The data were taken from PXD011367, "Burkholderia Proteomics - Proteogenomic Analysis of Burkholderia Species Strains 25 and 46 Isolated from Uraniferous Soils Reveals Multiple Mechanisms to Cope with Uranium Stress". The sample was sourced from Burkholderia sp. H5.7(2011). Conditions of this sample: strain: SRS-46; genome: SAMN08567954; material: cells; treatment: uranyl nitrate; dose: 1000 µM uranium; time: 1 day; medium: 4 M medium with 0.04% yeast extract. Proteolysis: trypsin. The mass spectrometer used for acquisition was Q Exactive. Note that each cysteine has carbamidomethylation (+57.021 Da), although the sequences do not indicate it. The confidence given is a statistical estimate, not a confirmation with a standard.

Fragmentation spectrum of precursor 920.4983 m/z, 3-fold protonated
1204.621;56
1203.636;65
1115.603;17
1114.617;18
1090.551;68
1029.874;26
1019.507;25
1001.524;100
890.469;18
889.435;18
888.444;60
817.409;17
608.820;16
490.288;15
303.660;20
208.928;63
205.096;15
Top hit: KAM[Oxidation]LEDIAILTGGQVIAEETGLTLEK (prob. 90%)
Molecular formula: C120H207N29O42S; Theoretical neutral mass: 2758.4674 Da; Mass error: +2.0 ppm; Intensity explained: 63%; Bond coverage: 9 of 25; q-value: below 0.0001; Observed mass: 2758.473 Da; Order not fixed by the main ion series: K1-I7, T11-V15, E19-L22, T23-K26
Annotation:
mz,ion
1001.52,b9+
1090.55,y10+
1203.64,y11+
888.44,b8+
1019.51,y9+
890.47,y8+
1114.62,b10+
817.41,b7+
490.29,y4+